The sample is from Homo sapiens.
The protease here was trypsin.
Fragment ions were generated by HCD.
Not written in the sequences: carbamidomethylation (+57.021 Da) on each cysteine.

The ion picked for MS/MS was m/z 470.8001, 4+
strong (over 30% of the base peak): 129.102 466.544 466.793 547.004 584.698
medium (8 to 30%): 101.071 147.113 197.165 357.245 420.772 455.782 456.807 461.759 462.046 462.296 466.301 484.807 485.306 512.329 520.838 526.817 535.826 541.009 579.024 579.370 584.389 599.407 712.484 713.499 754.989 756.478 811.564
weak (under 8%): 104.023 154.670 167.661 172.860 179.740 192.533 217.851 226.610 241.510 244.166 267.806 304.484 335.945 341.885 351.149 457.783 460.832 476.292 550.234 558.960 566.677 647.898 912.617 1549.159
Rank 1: KITRELVQTVLARKPK (very strong)
Modifications: none
Formula: C84H154N26O22
Calculated monoisotopic mass: 1879.1731 Da
Mass error: -1.0 ppm
Share of listed intensity explained: 63%
Bond coverage: 9 of 15
Source protein: AP-1 complex subunit sigma-2 (AP1S2, P56377)
Position in protein: 29-44
Precursor neutral mass: 1879.171 Da
Stretches of unproven order: T3-V7, A12-K14
Assignments: 101.07 imm(Q), 129.10 y1-H2O, 147.11 y1, 244.17 y2, 420.77 b7++, 456.81 y8++, 466.30 precursor-H2O++++, 466.54 precursor-NH3++++, 466.79 precursor-NH3++++ isotope, 476.29 b8-NH3++, 484.81 b8++, 485.31 b8++ isotope, 512.33 y9-NH3++, 520.84 y9++, 526.82 b9-NH3++, 547.00 y14+++, 584.70 y15+++, 599.41 y5, 712.48 y6, 811.56 y7, 912.62 y8